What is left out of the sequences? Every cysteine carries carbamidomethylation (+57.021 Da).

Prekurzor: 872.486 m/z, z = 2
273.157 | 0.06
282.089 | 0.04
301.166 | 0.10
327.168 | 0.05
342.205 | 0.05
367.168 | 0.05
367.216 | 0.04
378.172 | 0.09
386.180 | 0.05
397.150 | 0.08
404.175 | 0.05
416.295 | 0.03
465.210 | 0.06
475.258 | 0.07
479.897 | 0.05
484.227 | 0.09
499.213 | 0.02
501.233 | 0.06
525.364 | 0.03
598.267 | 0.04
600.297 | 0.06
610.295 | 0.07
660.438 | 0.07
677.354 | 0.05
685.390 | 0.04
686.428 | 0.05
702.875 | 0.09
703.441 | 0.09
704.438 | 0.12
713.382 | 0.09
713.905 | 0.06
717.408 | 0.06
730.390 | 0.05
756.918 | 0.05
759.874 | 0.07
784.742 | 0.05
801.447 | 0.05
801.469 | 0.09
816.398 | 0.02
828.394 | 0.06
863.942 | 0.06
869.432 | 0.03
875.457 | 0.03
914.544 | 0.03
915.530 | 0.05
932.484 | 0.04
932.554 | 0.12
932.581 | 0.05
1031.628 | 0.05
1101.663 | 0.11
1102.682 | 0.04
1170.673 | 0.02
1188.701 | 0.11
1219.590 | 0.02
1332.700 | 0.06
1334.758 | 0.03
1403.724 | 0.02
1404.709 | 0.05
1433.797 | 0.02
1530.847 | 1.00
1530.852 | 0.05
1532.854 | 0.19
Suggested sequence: NVPTGSSAVIDSTVLRK (prob. 90%)
Modifications: none | Intensity explained: 37% | Neutral mass: 1742.957 Da
Peak assignments:
ion	m/z
y15	1530.847
y10	1101.663
y11	1188.701
y6	703.441
PTGSSA internal	501.233
y14(2+)	717.408
y7-17	801.447
y6-17	686.428
y15-18(2+)	756.918
y3	416.295
y8-17	914.544
y11-18	1170.673
y14	1433.797

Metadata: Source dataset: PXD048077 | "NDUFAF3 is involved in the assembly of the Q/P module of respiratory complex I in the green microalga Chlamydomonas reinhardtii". Sample origin: Chlamydomonas reinhardtii. Recorded for this sample: material: purified mitochondria; extract: immunoprecipitation eluate. Enzyme: trypsin. Spectra from Q Exactive.